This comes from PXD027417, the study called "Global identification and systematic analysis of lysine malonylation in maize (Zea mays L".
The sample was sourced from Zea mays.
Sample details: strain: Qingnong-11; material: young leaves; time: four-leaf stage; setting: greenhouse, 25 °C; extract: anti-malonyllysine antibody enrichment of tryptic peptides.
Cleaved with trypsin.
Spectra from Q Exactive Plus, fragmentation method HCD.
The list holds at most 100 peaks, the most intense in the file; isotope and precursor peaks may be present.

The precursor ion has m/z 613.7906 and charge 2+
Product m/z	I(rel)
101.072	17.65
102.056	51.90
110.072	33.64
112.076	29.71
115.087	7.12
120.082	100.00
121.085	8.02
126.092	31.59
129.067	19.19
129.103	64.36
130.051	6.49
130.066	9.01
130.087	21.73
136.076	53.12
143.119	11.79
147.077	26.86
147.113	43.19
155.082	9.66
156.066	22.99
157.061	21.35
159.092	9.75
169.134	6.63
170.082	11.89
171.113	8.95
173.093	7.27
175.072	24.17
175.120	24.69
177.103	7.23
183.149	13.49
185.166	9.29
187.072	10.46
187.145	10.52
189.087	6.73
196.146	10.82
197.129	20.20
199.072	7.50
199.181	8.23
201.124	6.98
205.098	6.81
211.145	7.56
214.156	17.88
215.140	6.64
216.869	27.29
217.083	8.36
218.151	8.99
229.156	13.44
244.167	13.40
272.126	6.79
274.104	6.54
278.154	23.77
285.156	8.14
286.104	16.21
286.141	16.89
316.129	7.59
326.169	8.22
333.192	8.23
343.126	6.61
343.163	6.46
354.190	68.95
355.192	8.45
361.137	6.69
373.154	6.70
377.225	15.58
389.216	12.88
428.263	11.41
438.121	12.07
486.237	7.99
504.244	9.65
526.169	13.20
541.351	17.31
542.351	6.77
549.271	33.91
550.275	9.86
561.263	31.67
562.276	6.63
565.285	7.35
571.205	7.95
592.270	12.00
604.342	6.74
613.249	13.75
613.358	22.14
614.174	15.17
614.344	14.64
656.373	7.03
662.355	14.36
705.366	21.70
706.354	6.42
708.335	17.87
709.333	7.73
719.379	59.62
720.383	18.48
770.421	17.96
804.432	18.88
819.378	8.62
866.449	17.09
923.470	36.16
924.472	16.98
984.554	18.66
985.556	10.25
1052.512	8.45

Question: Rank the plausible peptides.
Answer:
- SSEGFGLGDVMK [0.99]

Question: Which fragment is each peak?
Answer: 120.082 [imm(F)]; 129.103 [y1-H2O]; 719.379 [y7]; 102.056 [imm(E)]; 147.113 [y1]; 923.470 [y9]; 549.271 [y5]; 147.077 [a2]; 175.072 [b2]; 278.154 [y2]; 130.087 [y1-NH3]; 157.061 [b2-H2O]; 720.383 [y7 M+1]; 866.449 [y8]; 924.472 [y9 M+1]; 286.141 [internal-LGD]; 286.104 [b3-H2O]; 377.225 [y3]; 662.355 [y6]; 550.275 [y5 M+1]; 1052.512 [y10]; 121.085 [imm(F) M+1]; 272.126 [internal-GDV]; 361.137 [b4]; 343.126 [b4-H2O]; 274.104 [internal-SEG]; 343.163 [internal-GLGD]